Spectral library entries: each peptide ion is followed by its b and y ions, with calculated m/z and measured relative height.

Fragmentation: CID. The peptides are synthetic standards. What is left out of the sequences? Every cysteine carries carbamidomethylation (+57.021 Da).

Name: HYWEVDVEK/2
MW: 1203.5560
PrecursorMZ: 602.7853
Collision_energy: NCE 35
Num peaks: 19
276.155 3 y2
301.130 46 b2
358.164 1 b5^2
375.224 17 y3
452.724 1 y7^2
465.211 1 b7^2
487.209 4 b3
490.251 5 y4
529.733 1 b8^2
534.256 3 y8^2
589.319 10 y5
616.251 5 b4
715.320 5 b5
718.362 15 y6
830.347 24 b6
904.441 100 y7
929.415 9 b7
1058.458 11 b8
1067.504 36 y8

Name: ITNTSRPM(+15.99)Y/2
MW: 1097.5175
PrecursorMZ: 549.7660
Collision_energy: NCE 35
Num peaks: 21
182.081 4 y1
215.139 30 b2
329.117 6 y2
329.182 6 b3
337.185 1 b6^2
385.679 3 y6^2
385.711 3 b7^2
426.169 58 y3
430.230 21 b4
442.700 13 y7^2
459.229 44 b8^2
493.224 17 y8^2
517.262 17 b5
582.270 24 y4
669.302 54 y5
673.363 59 b6
770.350 30 y6
770.416 30 b7
884.393 100 y7
917.451 5 b8
985.441 11 y8

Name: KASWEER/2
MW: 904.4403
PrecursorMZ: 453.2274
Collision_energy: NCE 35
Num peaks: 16
175.119 12 y1
200.139 7 b2
237.129 1 b4^2
287.171 3 b3
304.162 59 y2
310.145 1 y4^2
353.661 4 y5^2
366.172 2 b6^2
389.180 3 y6^2
433.204 11 y3
473.251 3 b4
602.293 31 b5
619.283 11 y4
706.315 80 y5
731.336 12 b6
777.353 100 y6

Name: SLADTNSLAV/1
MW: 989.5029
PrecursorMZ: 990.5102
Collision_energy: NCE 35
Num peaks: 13
302.207 1 y3
387.187 2 b4
389.239 1 y4
488.235 4 b5
503.282 3 y5
602.278 18 b6
604.330 4 y6
689.310 12 b7
719.357 3 y7
790.394 8 y8
802.394 82 b8
873.431 100 b9
903.478 1 y9

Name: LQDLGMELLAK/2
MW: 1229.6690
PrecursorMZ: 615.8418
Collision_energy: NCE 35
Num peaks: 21
218.150 3 y2
242.150 23 b2
287.184 1 y5^2
331.234 5 y3
357.177 20 b3
381.215 1 y7^2
444.318 5 y4
470.261 14 b4
527.282 3 b5
559.300 12 y10^2
573.361 13 y5
658.323 2 b6
704.401 7 y6
761.423 55 y7
787.365 2 b7
874.507 18 y8
900.450 5 b8
989.534 100 y9
1013.534 6 b9
1084.571 5 b10
1117.592 1 y10

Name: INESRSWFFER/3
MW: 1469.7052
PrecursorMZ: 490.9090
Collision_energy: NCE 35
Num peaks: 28
175.119 1 y1
226.119 2 y3^2
228.134 8 b2
299.653 5 y4^2
300.659 1 b5^2
304.162 3 y2
344.175 1 b6^2
357.177 3 b3
392.692 1 y5^2
436.208 1 y6^2
437.214 6 b7^2
444.209 1 b4
451.230 18 y3
510.749 3 b8^2
514.259 4 y7^2
557.775 23 y8^2
584.283 1 b9^2
598.298 20 y4
600.310 1 b5
622.296 100 y9^2
648.804 1 b10^2
679.318 86 y10^2
687.342 1 b6
784.378 1 y5
871.410 1 y6
873.421 1 b7
1020.490 1 b8
1167.558 1 b9

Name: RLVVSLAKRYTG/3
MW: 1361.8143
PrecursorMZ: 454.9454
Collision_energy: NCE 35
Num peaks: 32
177.087 3 y2
185.134 7 b3^2
234.668 1 b4^2
270.192 3 b2
278.184 5 b5^2
312.677 17 y5^2
334.726 2 b6^2
340.150 5 y3
348.195 69 y6^2
369.261 35 b3
370.245 14 b7^2
404.737 43 y7^2
434.292 5 b8^2
448.253 12 y8^2
468.329 40 b4
496.251 46 y4
497.788 6 y9^2
512.343 17 b9^2
547.322 9 y10^2
555.361 96 b5
593.875 10 b10^2
603.864 10 y11^2
624.346 90 y5
644.398 6 b11^2
668.445 56 b6
695.383 100 y6
739.482 23 b7
808.468 11 y7
867.577 1 b8
895.500 10 y8
994.568 2 y9
1093.636 1 y10

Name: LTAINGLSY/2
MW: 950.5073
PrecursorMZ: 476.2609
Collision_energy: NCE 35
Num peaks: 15
182.081 55 y1
215.139 2 b2
269.113 71 y2
286.176 1 b3
382.197 1 y3
399.260 1 b4
439.219 1 y4
513.303 1 b5
553.262 1 y5
570.325 1 b6
666.346 1 y6
683.409 83 b7
737.383 1 y7
770.441 100 b8
838.430 1 y8

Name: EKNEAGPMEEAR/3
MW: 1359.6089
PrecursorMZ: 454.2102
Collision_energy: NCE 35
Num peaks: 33
175.119 4 y1
186.598 1 b3^2
188.103 2 y3^2
246.156 12 y2
251.119 1 b4^2
252.624 5 y4^2
258.145 1 b2
286.637 1 b5^2
315.148 2 b6^2
318.145 1 y5^2
363.674 2 b7^2
366.671 100 y6^2
372.188 1 b3
375.199 26 y3
395.182 75 y7^2
429.195 6 b8^2
430.700 6 y8^2
493.716 2 b9^2
495.221 1 y9^2
501.230 1 b4
504.241 68 y4
552.243 5 y10^2
558.237 6 b10^2
572.267 7 b5
616.290 3 y11^2
629.289 8 b6
635.282 19 y5
726.342 1 b7
732.334 11 y6
789.356 7 y7
857.382 1 b8
860.393 1 y8
986.425 1 b9

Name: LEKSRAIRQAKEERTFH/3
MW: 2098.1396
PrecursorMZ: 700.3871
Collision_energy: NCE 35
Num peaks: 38
243.134 3 b2
303.145 6 y2
343.203 1 b6^2
345.172 1 y5^2
371.229 1 b3
399.745 2 b7^2
404.193 5 y3
458.261 2 b4
473.741 4 y7^2
477.796 51 b8^2
509.259 1 y8^2
541.825 13 b9^2
560.294 29 y4
573.289 7 y9^2
577.344 17 b10^2
614.362 100 b5
641.391 44 b11^2
651.339 21 y10^2
685.399 40 b6
689.337 90 y5
705.912 22 b12^2
707.881 4 y11^2
743.400 21 y12^2
770.434 54 b13^2
798.483 6 b7
818.379 23 y6
848.484 12 b14^2
864.966 5 y14^2
929.014 9 y15^2
946.474 15 y7
954.584 7 b8
993.535 1 y16^2
1017.511 8 y8
1082.643 1 b9
1145.570 11 y9
1153.680 1 b10
1281.775 1 b11
1410.818 1 b12

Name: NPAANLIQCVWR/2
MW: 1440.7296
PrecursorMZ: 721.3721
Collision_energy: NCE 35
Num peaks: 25
212.103 5 b2
283.140 9 b3
354.177 19 b4
361.198 44 y2
431.224 4 y6^2
460.267 27 y3
468.220 16 b5
544.787 4 y8^2
580.306 11 y9^2
581.304 52 b6
615.824 30 y10^2
620.297 74 y4
664.351 78 y11^2
694.388 50 b7
748.356 84 y5
822.447 30 b8
861.440 100 y6
974.524 43 y7
982.477 17 b9
1081.546 22 b10
1088.567 59 y8
1159.604 49 y9
1230.641 8 y10
1267.625 28 b11
1327.694 4 y11

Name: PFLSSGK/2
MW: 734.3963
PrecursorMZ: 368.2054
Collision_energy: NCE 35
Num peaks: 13
147.113 3 y1
204.134 2 y2
245.128 36 b2
246.145 3 y5^2
291.166 3 y3
319.679 1 y6^2
358.213 16 b3
378.198 16 y4
445.245 2 b4
491.282 100 y5
532.277 1 b5
589.298 1 b6
638.351 40 y6

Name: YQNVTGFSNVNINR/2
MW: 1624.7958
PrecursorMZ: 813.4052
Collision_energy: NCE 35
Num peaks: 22
289.162 2 y2
292.129 7 b2
402.246 4 y3
406.172 3 b3
505.241 6 b4
516.289 19 y4
561.289 4 y10^2
606.288 6 b5
615.357 5 y5
663.310 5 b6
667.844 4 y12^2
729.400 100 y6
897.410 2 b8
963.501 12 y8
1020.522 21 y9
1110.521 10 b10
1121.570 31 y10
1220.638 21 y11
1224.564 5 b11
1334.681 10 y12
1337.648 3 b12
1462.740 1 y13